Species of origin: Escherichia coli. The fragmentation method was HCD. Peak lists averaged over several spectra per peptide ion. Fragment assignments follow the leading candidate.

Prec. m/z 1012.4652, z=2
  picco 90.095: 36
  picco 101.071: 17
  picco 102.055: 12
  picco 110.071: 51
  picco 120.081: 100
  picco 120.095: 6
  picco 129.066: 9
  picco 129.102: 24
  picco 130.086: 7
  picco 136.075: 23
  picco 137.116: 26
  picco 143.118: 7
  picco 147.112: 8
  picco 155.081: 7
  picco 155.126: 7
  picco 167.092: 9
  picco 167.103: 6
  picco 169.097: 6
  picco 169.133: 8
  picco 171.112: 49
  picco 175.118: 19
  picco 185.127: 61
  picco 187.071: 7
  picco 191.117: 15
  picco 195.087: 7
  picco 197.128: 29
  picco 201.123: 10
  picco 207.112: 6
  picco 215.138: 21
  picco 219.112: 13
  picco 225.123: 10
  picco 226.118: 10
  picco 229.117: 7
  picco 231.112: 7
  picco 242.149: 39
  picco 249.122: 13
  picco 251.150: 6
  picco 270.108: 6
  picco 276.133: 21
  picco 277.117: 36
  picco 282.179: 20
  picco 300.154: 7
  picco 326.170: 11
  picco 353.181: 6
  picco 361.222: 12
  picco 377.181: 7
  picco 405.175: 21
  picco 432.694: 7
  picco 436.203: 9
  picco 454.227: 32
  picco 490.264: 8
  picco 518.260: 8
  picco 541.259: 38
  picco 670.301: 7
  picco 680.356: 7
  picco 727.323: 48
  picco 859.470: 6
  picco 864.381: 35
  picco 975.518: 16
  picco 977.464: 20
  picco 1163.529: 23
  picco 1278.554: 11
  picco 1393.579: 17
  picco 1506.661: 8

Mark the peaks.
| m/z | ion |
|---|---|
| 185.127 | y1 |
| 300.154 | y2 |
| 454.227 | y4 |
| 541.259 | y5 |
| 670.301 | y6 |
| 727.323 | y7 |
| 864.381 | y8 |
| 977.464 | y9 |
| 1163.529 | y11 |
| 1278.554 | y12 |
| 1393.579 | y13 |
| 1506.661 | y14 |
| 171.112 | b2 |
| 242.149 | b3 |
| 518.260 | b5 |
| 143.118 | a2 |
| 490.264 | a5 |
| 101.071 | internal GA-CO |
| 129.066 | internal GA |
| 155.081 | internal PG |
| 167.092 | internal HG-CO |
| 187.071 | internal GE |
| 191.117 | internal AF-CO |
| 195.087 | internal HG |
| 201.123 | internal ID-CO |
| 219.112 | internal AF |
| 229.117 | internal ID |
| 249.122 | internal FE-CO |
| 251.150 | internal LH |
| 270.108 | internal PGD |
| 276.133 | internal GAF |
| 277.117 | internal FE |
| 405.175 | internal GAFE |
| 102.055 | imm(E) |
| 110.071 | imm(H) |
| 120.081 | imm(F) |

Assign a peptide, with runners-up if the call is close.
IGAFEIDDGELHGESPGDR[Label:13C(6)15N(4)]
Estimated probability: 99%